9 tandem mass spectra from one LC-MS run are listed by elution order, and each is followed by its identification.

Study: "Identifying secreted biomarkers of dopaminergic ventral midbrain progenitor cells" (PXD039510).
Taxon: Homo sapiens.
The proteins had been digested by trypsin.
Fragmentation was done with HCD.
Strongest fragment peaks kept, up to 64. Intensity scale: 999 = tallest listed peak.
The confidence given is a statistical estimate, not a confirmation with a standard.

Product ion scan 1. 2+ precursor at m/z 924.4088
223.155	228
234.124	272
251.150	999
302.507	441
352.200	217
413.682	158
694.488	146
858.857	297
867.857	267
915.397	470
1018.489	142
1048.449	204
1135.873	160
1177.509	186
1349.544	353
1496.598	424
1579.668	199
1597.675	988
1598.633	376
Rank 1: LHTFGDENEDDSELAR
How sure: 0.90
Theoretical neutral mass: 1846.7969 Da
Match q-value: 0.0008
From protein: Netrin-1 (NTN1, O95631)
Annotation:
223.155	228	a2
234.124	272	n/a
251.150	999	b2
302.507	441	n/a
352.200	217	b3
413.682	158	n/a
694.488	146	n/a
858.857	297	y15-H2O++
867.857	267	y15++
915.397	470	precursor-H2O++
1018.489	142	n/a
1048.449	204	y9
1135.873	160	n/a
1177.509	186	y10
1349.544	353	y12
1496.598	424	y13
1579.668	199	y14-H2O
1597.675	988	y14
1598.633	376	n/a

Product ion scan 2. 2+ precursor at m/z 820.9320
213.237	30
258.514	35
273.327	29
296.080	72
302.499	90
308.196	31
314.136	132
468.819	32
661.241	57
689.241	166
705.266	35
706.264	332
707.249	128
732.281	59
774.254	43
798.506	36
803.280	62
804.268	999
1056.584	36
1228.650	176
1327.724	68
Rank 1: SPEVGDEEALRPLTK
How sure: 0.90
Theoretical neutral mass: 1639.8417 Da
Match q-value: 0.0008
From protein: Nestin (NES, P48681)
Annotation:
213.237	30	n/a
258.514	35	n/a
273.327	29	n/a
296.080	72	n/a
302.499	90	n/a
308.196	31	n/a
314.136	132	b3
468.819	32	n/a
661.241	57	n/a
689.241	166	n/a
705.266	35	n/a
706.264	332	n/a
707.249	128	n/a
732.281	59	n/a
774.254	43	n/a
798.506	36	y7
803.280	62	n/a
804.268	999	n/a
1056.584	36	y9
1228.650	176	y11
1327.724	68	y12

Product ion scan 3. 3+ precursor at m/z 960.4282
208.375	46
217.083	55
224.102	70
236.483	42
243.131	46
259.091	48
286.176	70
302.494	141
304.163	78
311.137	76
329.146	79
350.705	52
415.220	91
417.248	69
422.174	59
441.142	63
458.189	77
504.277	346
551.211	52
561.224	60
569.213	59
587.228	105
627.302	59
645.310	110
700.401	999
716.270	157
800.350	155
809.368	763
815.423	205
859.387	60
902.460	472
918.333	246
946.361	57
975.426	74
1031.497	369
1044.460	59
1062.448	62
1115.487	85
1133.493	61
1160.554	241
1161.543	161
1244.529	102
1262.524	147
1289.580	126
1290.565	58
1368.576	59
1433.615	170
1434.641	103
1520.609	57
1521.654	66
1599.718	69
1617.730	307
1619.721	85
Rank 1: TALETESQDSAEPSGSEEESDPVSLER
How sure: 0.99
Theoretical neutral mass: 2878.2476 Da
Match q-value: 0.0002
From protein: Nestin (NES, P48681)
Annotation:
208.375	46	n/a
217.083	55	ES internal
224.102	70	n/a
236.483	42	n/a
243.131	46	n/a
259.091	48	EE internal
286.176	70	b3
302.494	141	n/a
304.163	78	y2
311.137	76	n/a
329.146	79	PSGS internal
350.705	52	y6++
415.220	91	b4
417.248	69	y3
422.174	59	n/a
441.142	63	n/a
458.189	77	PSGSE internal
504.277	346	y4
551.211	52	n/a
561.224	60	n/a
569.213	59	n/a
587.228	105	PSGSEE internal
627.302	59	b6-H2O
645.310	110	b6
700.401	999	y6
716.270	157	n/a
800.350	155	y15-H2O++
809.368	763	y15++
815.423	205	y7
859.387	60	n/a
902.460	472	y8
918.333	246	n/a
946.361	57	n/a
975.426	74	b9
1031.497	369	y9
1044.460	59	b10-H2O
1062.448	62	b10
1115.487	85	b11-H2O
1133.493	61	b11
1160.554	241	y10
1161.543	161	n/a
1244.529	102	b12-H2O
1262.524	147	b12
1289.580	126	y11
1290.565	58	n/a
1368.576	59	n/a
1433.615	170	y13
1434.641	103	n/a
1520.609	57	n/a
1521.654	66	n/a
1599.718	69	y15-H2O
1617.730	307	y15
1619.721	85	n/a

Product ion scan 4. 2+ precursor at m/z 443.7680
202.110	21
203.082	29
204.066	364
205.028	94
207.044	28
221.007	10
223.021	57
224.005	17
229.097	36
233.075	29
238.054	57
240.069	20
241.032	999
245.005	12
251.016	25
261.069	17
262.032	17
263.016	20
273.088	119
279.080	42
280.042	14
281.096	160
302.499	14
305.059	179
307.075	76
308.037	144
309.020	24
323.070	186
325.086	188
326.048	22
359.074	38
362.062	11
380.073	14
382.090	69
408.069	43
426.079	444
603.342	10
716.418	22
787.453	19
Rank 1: VALEDVLK
How sure: 0.90
Theoretical neutral mass: 885.5171 Da
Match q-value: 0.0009
From protein: WAP, Kazal, immunoglobulin, Kunitz and NTR domain-containing protein 1 (WFIKKN1, Q96NZ8)
Annotation:
202.110	21	n/a
203.082	29	n/a
204.066	364	n/a
205.028	94	n/a
207.044	28	n/a
221.007	10	n/a
223.021	57	n/a
224.005	17	n/a
229.097	36	n/a
233.075	29	n/a
238.054	57	n/a
240.069	20	n/a
241.032	999	n/a
245.005	12	n/a
251.016	25	n/a
261.069	17	n/a
262.032	17	n/a
263.016	20	n/a
273.088	119	n/a
279.080	42	n/a
280.042	14	n/a
281.096	160	n/a
302.499	14	n/a
305.059	179	n/a
307.075	76	n/a
308.037	144	n/a
309.020	24	n/a
323.070	186	n/a
325.086	188	n/a
326.048	22	n/a
359.074	38	n/a
362.062	11	n/a
380.073	14	n/a
382.090	69	n/a
408.069	43	n/a
426.079	444	n/a
603.342	10	y5
716.418	22	y6
787.453	19	y7

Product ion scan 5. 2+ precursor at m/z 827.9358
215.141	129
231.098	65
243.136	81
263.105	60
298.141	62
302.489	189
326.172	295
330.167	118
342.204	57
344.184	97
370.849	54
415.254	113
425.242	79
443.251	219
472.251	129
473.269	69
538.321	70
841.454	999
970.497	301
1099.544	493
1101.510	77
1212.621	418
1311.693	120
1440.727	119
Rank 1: LTEVLEEPEAAGGIAR
How sure: 0.90
Theoretical neutral mass: 1653.8574 Da
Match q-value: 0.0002
From protein: WAP, Kazal, immunoglobulin, Kunitz and NTR domain-containing protein 1 (WFIKKN1, Q96NZ8)
Annotation:
215.141	129	b2
231.098	65	TE internal
243.136	81	LE internal
263.105	60	n/a
298.141	62	PEA internal
302.489	189	n/a
326.172	295	b3-H2O
330.167	118	TEV internal
342.204	57	EVL internal
344.184	97	b3
370.849	54	n/a
415.254	113	a4
425.242	79	b4-H2O
443.251	219	b4
472.251	129	n/a
473.269	69	n/a
538.321	70	b5-H2O
841.454	999	y9
970.497	301	y10
1099.544	493	y11
1101.510	77	n/a
1212.621	418	y12
1311.693	120	y13
1440.727	119	y14

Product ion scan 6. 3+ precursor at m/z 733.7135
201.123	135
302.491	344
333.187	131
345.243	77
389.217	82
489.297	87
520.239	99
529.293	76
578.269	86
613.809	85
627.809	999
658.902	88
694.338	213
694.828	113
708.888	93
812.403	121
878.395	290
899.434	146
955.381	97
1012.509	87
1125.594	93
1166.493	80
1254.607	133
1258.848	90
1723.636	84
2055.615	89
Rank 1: TRYEDVNPVLLSGPEAPWR
How sure: 0.90
Theoretical neutral mass: 2198.1120 Da
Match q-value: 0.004
From protein: Multiple inositol polyphosphate phosphatase 1 (MINPP1, Q9UNW1)
Annotation:
201.123	135	n/a
302.491	344	n/a
333.187	131	n/a
345.243	77	n/a
389.217	82	n/a
489.297	87	n/a
520.239	99	n/a
529.293	76	y4
578.269	86	n/a
613.809	85	n/a
627.809	999	n/a
658.902	88	n/a
694.338	213	n/a
694.828	113	n/a
708.888	93	n/a
812.403	121	y7
878.395	290	b7
899.434	146	y8
955.381	97	n/a
1012.509	87	y9
1125.594	93	y10
1166.493	80	n/a
1254.607	133	n/a
1258.848	90	n/a
1723.636	84	n/a
2055.615	89	n/a

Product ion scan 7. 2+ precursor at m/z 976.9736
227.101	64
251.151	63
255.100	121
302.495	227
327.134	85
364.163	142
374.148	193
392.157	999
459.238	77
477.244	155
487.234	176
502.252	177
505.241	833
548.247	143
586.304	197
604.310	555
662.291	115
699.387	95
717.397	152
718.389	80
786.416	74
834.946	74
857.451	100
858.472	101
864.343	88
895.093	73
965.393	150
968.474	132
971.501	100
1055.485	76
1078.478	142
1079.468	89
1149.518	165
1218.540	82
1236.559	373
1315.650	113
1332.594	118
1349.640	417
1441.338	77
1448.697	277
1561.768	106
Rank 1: MNQKPYSGGLC(+57.02)LQETAR
How sure: 0.90
Theoretical neutral mass: 1951.9244 Da
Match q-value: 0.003
From protein: Protein FAM53C (FAM53C, Q9NYF3)
Annotation:
227.101	64	n/a
251.151	63	n/a
255.100	121	n/a
302.495	227	n/a
327.134	85	n/a
364.163	142	n/a
374.148	193	b3
392.157	999	n/a
459.238	77	n/a
477.244	155	n/a
487.234	176	n/a
502.252	177	b4
505.241	833	n/a
548.247	143	n/a
586.304	197	y5-H2O
604.310	555	y5
662.291	115	n/a
699.387	95	y6-H2O
717.397	152	y6
718.389	80	n/a
786.416	74	n/a
834.946	74	n/a
857.451	100	n/a
858.472	101	n/a
864.343	88	n/a
895.093	73	n/a
965.393	150	n/a
968.474	132	precursor-NH3++
971.501	100	n/a
1055.485	76	n/a
1078.478	142	n/a
1079.468	89	n/a
1149.518	165	n/a
1218.540	82	b11-H2O
1236.559	373	b11
1315.650	113	n/a
1332.594	118	b12-NH3
1349.640	417	b12
1441.338	77	n/a
1448.697	277	n/a
1561.768	106	y14-H2O

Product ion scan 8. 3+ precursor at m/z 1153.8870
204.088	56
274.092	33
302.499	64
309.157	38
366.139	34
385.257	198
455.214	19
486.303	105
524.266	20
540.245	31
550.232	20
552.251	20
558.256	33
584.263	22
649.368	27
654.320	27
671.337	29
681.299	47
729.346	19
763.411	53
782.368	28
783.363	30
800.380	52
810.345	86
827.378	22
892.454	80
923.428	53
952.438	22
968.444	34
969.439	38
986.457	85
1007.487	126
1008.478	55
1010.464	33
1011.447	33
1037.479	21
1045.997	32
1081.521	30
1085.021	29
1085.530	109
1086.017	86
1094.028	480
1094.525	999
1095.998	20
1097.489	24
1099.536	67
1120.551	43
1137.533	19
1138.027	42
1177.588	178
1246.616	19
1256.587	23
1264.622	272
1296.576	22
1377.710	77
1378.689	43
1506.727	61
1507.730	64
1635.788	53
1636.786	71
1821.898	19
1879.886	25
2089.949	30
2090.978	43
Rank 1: AQQTELEWISSPPNGWEEISGLDENYTPIR
How sure: 0.99
Theoretical neutral mass: 3458.6266 Da
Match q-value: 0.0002
From protein: Ephrin type-A receptor 7 (EPHA7, Q15375)
Annotation:
204.088	56	n/a
274.092	33	n/a
302.499	64	n/a
309.157	38	PPN internal
366.139	34	n/a
385.257	198	y3
455.214	19	n/a
486.303	105	y4
524.266	20	n/a
540.245	31	b5-H2O
550.232	20	n/a
552.251	20	n/a
558.256	33	b5
584.263	22	n/a
649.368	27	y5
654.320	27	b6-NH3
671.337	29	b6
681.299	47	PPNGWE internal
729.346	19	n/a
763.411	53	y6
782.368	28	b7-H2O
783.363	30	b7-NH3
800.380	52	b7
810.345	86	n/a
827.378	22	n/a
892.454	80	y7
923.428	53	n/a
952.438	22	n/a
968.444	34	b8-H2O
969.439	38	b8-NH3
986.457	85	b8
1007.487	126	y8
1008.478	55	n/a
1010.464	33	n/a
1011.447	33	n/a
1037.479	21	n/a
1045.997	32	n/a
1081.521	30	b9-H2O
1085.021	29	y19-H2O++
1085.530	109	n/a
1086.017	86	n/a
1094.028	480	y19++
1094.525	999	y19++ isotope
1095.998	20	n/a
1097.489	24	n/a
1099.536	67	b9
1120.551	43	y9
1137.533	19	y20++
1138.027	42	y20++ isotope
1177.588	178	y10
1246.616	19	y11-H2O
1256.587	23	b11-NH3
1264.622	272	y11
1296.576	22	n/a
1377.710	77	y12
1378.689	43	n/a
1506.727	61	y13
1507.730	64	y26-NH3++
1635.788	53	y14
1636.786	71	y14 isotope
1821.898	19	n/a
1879.886	25	n/a
2089.949	30	n/a
2090.978	43	n/a

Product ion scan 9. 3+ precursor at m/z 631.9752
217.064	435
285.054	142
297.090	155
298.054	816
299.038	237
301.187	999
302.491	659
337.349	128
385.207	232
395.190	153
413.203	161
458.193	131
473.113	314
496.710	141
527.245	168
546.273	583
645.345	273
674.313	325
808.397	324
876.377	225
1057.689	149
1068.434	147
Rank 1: (-17.03)-QSTLNFDSPLYVGGMPGK
How sure: 0.90
Theoretical neutral mass: 1892.8979 Da
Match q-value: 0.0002
From protein: Slit homolog 2 protein (SLIT2, O94813)
Annotation:
217.064	435	n/a
285.054	142	n/a
297.090	155	n/a
298.054	816	n/a
299.038	237	n/a
301.187	999	y3
302.491	659	n/a
337.349	128	n/a
385.207	232	a4
395.190	153	b4-H2O
413.203	161	b4
458.193	131	n/a
473.113	314	n/a
496.710	141	n/a
527.245	168	b5
546.273	583	y6
645.345	273	y7
674.313	325	b6
808.397	324	y8
876.377	225	b8
1057.689	149	n/a
1068.434	147	n/a